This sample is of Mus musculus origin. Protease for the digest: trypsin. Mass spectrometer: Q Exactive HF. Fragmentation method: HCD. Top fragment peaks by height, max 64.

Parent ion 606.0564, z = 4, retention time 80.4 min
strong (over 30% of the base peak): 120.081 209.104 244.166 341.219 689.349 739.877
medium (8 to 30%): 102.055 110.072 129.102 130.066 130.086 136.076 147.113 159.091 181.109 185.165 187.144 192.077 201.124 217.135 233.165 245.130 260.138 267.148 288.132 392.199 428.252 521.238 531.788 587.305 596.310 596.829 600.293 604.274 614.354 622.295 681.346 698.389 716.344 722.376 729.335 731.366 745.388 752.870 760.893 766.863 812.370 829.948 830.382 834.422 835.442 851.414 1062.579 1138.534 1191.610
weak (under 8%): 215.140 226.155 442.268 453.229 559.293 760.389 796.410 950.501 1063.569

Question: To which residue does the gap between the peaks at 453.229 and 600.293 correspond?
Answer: Observed 147.064, residue mass 147.068, matched to phenylalanine (F).

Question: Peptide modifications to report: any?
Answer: No modifications to list.

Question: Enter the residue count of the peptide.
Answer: 20 amino acid residues.

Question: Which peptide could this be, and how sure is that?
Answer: AHPFFETITWENLHQQTPPK
Probability correct: 0.99

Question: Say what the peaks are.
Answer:
120.081,F immonium
341.219,y3
739.877,y12++
209.104,b2
244.166,y2
689.349,y11++
129.102,y1-H2O
812.370,b7-H2O
835.442,y7
110.072,H immonium
147.113,y1
830.382,b7
596.310,y10++
729.335,b6
159.091,W immonium
102.055,E immonium
130.086,y1-NH3
288.132,int(TW)
600.293,b5
187.144,int(TI-CO)
260.138,int(TW-CO)
245.130,int(PF)
521.238,int(PFFE)
731.366,y12-NH3++
1062.579,y9
1191.610,y10
217.135,int(PF-CO)
531.788,y9++
392.199,int(PFF)
698.389,y6
181.109,a2
587.305,y10-H2O++
215.140,int(TI)
796.410,y13++
453.229,b4
226.155,y2-H2O
442.268,y4